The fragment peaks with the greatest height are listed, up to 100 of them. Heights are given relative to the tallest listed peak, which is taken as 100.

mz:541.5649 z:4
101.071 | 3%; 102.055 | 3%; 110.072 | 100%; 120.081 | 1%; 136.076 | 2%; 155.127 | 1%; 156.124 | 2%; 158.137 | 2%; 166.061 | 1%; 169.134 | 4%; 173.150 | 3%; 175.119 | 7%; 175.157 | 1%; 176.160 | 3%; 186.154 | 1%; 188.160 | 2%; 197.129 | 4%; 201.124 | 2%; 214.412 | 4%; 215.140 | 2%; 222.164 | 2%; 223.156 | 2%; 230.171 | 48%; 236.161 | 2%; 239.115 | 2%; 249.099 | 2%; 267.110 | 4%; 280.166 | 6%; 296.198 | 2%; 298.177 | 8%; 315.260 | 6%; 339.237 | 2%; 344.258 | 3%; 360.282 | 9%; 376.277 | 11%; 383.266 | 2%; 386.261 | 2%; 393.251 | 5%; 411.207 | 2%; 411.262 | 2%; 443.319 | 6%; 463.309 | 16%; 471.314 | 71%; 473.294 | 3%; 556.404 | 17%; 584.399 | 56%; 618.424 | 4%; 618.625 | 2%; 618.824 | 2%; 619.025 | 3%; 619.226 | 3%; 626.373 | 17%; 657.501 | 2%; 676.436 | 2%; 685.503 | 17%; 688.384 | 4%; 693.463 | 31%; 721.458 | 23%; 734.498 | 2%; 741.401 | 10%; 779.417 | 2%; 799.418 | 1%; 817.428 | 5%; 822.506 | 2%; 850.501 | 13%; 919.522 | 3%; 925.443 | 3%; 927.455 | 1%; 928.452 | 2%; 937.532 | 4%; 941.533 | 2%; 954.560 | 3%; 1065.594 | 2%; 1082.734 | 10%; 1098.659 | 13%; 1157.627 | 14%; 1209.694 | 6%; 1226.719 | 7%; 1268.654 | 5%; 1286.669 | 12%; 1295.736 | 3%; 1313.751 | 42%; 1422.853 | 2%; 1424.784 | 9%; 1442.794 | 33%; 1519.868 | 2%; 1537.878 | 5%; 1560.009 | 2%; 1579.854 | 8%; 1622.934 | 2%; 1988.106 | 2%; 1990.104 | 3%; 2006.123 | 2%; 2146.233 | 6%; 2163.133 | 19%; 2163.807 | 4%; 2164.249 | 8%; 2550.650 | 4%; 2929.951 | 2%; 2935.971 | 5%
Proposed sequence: [TMT6plex]-LQLHESQK[TMT6plex]DYSK[TMT6plex] (99%)
Mods: a TMT 6/10/11-plex tag on the N-terminus, a TMT 6/10/11-plex tag on K8 and a TMT 6/10/11-plex tag on K12; Monoisotopic mass: 2162.2304 Da; Precursor mass error: +0.0 ppm; Matched intensity: 71%; Cleavages seen: 10 of 11; Organism: Homo sapiens; Residues the ladder does not order: L1-Q2
Assignments: 101.071 is immonium Q, 102.055 is immonium E, 110.072 is immonium H, 136.076 is immonium Y, 223.156 is y2-H2O++, 230.171 is intact tag, 239.115 is int HE-CO, 249.099 is int HE-H2O, 267.110 is int HE, 315.260 is a1+, 376.277 is y1+, 443.319 is a2+, 463.309 is y2+, 471.314 is b2+, 473.294 is int K[TMT6plex]D, 556.404 is a3+, 584.399 is b3+, 626.373 is y3+, 688.384 is int SQK[TMT6plex]D, 693.463 is a4+, 721.458 is b4+, 741.401 is y4+, 822.506 is a5+, 850.501 is b5+, 919.522 is b6-H2O+, 937.532 is b6+, 1065.594 is b7+, 1098.659 is y5+, 1209.694 is y6-NH3+, 1226.719 is y6+, 1295.736 is y7-H2O+, 1313.751 is y7+, 1422.853 is b8+, 1424.784 is y8-H2O+, 1442.794 is y8+, 1519.868 is b9-H2O+, 1537.878 is b9+, 1579.854 is y9+

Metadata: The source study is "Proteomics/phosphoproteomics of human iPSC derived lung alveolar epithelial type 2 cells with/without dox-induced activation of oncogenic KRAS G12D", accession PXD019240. The material is from Homo sapiens. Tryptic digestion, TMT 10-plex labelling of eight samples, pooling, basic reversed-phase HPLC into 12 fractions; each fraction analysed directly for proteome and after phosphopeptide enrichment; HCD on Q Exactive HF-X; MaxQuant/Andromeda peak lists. Recorded for this sample: strain: iPSC line with NKX2-1 GFP and SFTPC tdTomato reporters; material: iPSC-derived alveolar epithelial type 2 cells; genotype: doxycycline-inducible KRAS G12D in AAVS1; extract: whole proteome; tmt mix: doxycycline vs vehicle. enzyme=trypsin. MS/MS acquired on Q Exactive HF-X. Where isotope peaks gave a fragment's charge, it was converted to its singly charged m/z.